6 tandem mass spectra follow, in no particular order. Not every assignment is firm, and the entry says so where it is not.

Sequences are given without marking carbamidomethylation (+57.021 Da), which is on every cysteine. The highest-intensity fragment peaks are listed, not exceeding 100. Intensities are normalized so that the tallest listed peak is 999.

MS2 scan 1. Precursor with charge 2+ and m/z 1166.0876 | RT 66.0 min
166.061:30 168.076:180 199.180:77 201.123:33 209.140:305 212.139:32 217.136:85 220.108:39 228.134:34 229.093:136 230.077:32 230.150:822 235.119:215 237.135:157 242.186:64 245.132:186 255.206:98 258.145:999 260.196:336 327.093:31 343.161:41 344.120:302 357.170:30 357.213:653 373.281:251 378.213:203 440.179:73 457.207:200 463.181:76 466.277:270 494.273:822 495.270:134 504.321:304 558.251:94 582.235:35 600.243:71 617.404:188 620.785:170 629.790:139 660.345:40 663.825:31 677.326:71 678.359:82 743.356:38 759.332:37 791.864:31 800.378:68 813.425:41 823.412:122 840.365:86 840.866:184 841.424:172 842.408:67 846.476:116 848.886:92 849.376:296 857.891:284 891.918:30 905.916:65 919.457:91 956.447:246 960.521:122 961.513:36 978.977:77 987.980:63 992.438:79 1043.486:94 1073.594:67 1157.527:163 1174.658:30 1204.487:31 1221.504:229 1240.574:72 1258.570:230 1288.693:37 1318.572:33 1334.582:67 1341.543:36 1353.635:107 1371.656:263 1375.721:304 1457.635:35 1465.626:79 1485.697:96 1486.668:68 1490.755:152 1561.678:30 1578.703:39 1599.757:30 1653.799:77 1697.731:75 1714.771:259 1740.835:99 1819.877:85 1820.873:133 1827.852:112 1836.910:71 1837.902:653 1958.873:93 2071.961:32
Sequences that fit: unidentified

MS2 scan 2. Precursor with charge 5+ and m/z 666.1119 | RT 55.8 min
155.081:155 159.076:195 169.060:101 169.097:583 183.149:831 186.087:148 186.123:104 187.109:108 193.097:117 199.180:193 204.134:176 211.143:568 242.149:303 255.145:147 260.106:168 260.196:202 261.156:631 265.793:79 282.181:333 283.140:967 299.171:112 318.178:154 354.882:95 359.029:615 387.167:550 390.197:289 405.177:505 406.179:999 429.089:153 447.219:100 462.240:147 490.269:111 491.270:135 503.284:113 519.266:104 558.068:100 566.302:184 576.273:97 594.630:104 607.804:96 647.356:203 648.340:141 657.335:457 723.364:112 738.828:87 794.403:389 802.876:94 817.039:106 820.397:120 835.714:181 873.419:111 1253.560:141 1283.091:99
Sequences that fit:
1. APILSDSSCKSAYPGQITSNM(ox)FCAGYLEGGK via the M+1 peak, strong, 85%
Molecular formula: C142H221N37O49S3; Monoisotopic mass: 3324.5101 Da
Annotated peaks: 169.10: b2, 186.12: y2-H2O, 187.11: y2-NH3, 204.13: y2, 261.16: y3, 282.18: b3, 283.14: internal PGQ, 299.17: internal GQI, 390.20: y4, 503.28: y5, 648.34: y6-H2O, 723.36: y7, 794.40: y8

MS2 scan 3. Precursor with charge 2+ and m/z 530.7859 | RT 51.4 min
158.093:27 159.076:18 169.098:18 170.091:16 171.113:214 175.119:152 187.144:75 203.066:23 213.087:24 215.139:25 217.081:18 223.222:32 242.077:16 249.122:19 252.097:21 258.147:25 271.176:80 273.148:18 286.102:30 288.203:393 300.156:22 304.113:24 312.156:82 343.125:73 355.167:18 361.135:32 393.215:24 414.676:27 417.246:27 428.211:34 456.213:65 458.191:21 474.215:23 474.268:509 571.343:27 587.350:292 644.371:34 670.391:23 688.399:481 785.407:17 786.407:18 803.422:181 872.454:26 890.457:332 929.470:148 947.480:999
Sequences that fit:
1. GLSSEIADRI, very strong, 98%
Molecular formula: C44H77N13O17; Monoisotopic mass: 1059.5560 Da
Annotated peaks: 171.11: b2, 217.08: internal SE, 258.15: b3, 271.18: y2-NH3, 286.10: internal SSE-H2O, 288.20: y2, 300.16: internal IAD, 304.11: internal SSE, 393.22: y7-H2O²⁺, 456.21: b5-H2O, 474.22: b5, 474.27: y4, 587.35: y5, 785.41: y7-H2O, 786.41: y7-NH3, 803.42: y7, 872.45: y8-H2O, 890.46: y8, 929.47: b9

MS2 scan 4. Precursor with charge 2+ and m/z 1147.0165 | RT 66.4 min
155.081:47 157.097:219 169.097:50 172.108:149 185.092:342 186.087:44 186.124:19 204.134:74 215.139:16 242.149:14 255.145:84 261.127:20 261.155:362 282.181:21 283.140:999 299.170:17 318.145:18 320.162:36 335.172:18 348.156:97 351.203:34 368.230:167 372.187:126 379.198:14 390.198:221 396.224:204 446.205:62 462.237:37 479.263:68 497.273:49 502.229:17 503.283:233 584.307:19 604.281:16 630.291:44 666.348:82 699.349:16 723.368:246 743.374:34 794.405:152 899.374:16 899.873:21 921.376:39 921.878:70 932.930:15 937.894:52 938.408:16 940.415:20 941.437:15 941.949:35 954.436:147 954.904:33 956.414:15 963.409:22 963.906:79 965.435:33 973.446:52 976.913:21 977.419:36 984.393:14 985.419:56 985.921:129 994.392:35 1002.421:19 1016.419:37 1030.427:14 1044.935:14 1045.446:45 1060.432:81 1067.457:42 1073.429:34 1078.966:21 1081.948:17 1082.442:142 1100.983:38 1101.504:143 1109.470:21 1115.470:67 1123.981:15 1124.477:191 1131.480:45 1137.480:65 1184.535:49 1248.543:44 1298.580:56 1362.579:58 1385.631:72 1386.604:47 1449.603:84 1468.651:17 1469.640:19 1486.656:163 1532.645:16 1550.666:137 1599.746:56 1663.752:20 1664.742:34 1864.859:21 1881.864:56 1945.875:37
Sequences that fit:
1. (+26)-SAYPGQITSNM(ox)FCAGYLEGGK, strong, 85%
Monoisotopic mass: 2292.0191 Da
Annotated peaks: 155.08: internal PG, 157.10: a2, 185.09: b2, 186.09: internal GQ, 186.12: y2-H2O, 204.13: y2, 215.14: internal IT, 242.15: internal QI, 261.16: y3, 283.14: internal PGQ, 299.17: internal GQI, 318.15: internal YPG, 320.16: a3, 348.16: b3, 372.19: y4-H2O, 390.20: y4, 396.22: internal PGQI, 446.21: internal YPGQ, 497.27: internal PGQIT, 502.23: b5, 503.28: y5, 584.31: internal PGQITS, 630.29: b6, 666.35: y6, 723.37: y7, 743.37: b7, 794.41: y8, 954.44: y9, 973.45: y18²⁺, 1101.50: y10, 1184.54: y11-CH4SO, 1248.54: y11, 1298.58: y12-CH4SO, 1362.58: y12, 1449.60: y13, 1486.66: y14-CH4SO, 1532.65: y14-H2O, 1550.67: y14, 1599.75: y15-CH4SO, 1663.75: y15, 1664.74: y15 iso1, 1945.88: y18

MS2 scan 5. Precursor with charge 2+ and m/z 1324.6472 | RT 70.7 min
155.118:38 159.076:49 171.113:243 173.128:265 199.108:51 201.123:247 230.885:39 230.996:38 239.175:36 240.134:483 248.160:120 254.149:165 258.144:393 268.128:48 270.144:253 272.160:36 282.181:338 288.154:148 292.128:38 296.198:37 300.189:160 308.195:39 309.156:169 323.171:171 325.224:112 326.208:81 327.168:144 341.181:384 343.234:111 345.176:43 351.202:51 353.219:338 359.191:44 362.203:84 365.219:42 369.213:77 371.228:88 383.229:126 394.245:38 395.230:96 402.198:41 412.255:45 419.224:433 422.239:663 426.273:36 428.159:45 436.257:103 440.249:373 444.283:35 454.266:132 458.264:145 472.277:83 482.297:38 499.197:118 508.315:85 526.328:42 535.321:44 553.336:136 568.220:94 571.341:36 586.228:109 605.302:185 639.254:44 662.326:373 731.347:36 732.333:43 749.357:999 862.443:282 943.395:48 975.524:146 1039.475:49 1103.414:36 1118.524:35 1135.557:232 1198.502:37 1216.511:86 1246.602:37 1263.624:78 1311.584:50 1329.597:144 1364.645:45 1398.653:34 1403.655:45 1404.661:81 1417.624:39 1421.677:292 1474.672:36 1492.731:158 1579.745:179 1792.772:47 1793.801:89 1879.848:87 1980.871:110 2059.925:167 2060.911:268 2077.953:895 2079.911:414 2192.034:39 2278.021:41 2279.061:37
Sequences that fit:
1. VASISLPTS(-h2o)CASAGTQCLISGWGNTK, strong, 85%
Molecular formula: C112H182N32O38S2; Monoisotopic mass: 2647.2734 Da
Annotated peaks: 159.08: internal AS, 171.11: b2, 173.13: internal SI-CO, 199.11: internal PT, 201.12: internal SI, 240.13: b3-H2O, 248.16: y2, 254.15: internal ASI-H2O, 258.14: b3, 268.13: internal PTS(-h2o), 270.14: internal SIS-H2O, 272.16: internal ASI, 288.15: internal SIS, 343.23: a4, 345.18: y3-NH3, 353.22: b4-H2O, 359.19: internal ASIS, 362.20: y3, 371.23: b4, 402.20: y4-NH3, 419.22: y4, 428.16: internal PTS(-h2o)C, 440.25: b5-H2O, 458.26: b5, 499.20: internal PTS(-h2o)CA, 553.34: b6-H2O, 571.34: b6, 586.23: internal PTS(-h2o)CAS, 605.30: y5, 662.33: y6, 731.35: y7-H2O, 732.33: y7-NH3, 749.36: y7, 862.44: y8, 975.52: y9, 1039.48: y20²⁺, 1118.52: y10-NH3, 1135.56: y10, 1246.60: y11-NH3, 1263.62: y11, 1364.65: y12, 1403.66: y13-H2O, 1404.66: y13-NH3, 1421.68: y13, 1492.73: y14, 1579.75: y15, 1793.80: y17-NH3, 1879.85: y18, 1980.87: y19, 2059.93: y20-H2O, 2060.91: y20-NH3, 2077.95: y20

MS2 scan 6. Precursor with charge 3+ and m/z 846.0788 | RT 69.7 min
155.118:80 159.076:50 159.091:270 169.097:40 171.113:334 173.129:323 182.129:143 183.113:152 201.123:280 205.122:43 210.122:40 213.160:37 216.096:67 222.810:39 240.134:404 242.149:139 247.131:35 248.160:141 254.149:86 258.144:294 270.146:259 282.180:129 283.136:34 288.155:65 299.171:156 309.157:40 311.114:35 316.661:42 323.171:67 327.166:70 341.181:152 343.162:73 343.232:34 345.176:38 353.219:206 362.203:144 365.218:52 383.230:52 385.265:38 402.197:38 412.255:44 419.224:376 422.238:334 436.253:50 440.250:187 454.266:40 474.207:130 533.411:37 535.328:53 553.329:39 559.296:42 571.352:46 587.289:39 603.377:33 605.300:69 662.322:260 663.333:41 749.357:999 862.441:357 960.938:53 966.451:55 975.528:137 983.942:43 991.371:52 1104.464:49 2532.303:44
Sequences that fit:
1. TVSLPRSCAAAGTECLISGWGNTK, strong, 90%
Molecular formula: C106H174N32O36S2; Monoisotopic mass: 2535.2210 Da
Annotated peaks: 159.08: internal GT, 159.09: immonium W, 173.13: a2, 183.11: b2-H2O, 201.12: b2, 216.10: internal NT, 240.13: internal ISG-H2O, 248.16: y2, 258.14: internal ISG, 270.15: b3-H2O, 288.16: b3, 345.18: y3-NH3, 362.20: y3, 383.23: b4-H2O, 402.20: y4-NH3, 419.22: y4, 587.29: y5-H2O, 605.30: y5, 662.32: y6, 749.36: y7, 862.44: y8, 975.53: y9

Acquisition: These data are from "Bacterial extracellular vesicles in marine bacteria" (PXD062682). The protease here was trypsin. Peptides were fragmented with HCD and the spectra were recorded on Q Exactive HF.